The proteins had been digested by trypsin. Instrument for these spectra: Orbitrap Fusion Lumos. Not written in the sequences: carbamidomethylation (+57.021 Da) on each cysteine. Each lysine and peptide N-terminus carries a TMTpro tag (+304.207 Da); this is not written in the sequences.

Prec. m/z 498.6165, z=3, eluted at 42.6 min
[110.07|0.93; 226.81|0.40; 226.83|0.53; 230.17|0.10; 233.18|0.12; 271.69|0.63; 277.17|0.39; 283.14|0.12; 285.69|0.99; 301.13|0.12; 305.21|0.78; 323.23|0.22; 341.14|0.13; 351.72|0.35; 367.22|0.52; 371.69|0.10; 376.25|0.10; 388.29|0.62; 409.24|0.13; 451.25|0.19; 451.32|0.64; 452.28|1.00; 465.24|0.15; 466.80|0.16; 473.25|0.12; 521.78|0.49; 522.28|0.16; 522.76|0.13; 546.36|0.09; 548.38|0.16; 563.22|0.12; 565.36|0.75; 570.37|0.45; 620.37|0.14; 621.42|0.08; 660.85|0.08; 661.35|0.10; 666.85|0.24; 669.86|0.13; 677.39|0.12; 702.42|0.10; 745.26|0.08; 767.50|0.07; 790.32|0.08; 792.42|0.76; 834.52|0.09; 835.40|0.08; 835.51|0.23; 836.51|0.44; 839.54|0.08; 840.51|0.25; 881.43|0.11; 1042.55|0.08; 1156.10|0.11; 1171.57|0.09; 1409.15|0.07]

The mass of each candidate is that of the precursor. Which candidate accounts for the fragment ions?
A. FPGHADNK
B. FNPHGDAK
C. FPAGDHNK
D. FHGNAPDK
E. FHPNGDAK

C - FPAGDHNK.

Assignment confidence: firm, 99%
Peak identities: b1 (452.28), imm(H) (110.07), intact tag (305.21), b5 (792.42), y2 (565.36), y1 (451.32), y7^2 (521.78), y3^2 (351.72), b6^2 (465.24), b3 (620.37), PAGD internal (341.14), y6^2 (473.25), b4 (677.39), y3 (702.42), y7 (1042.55)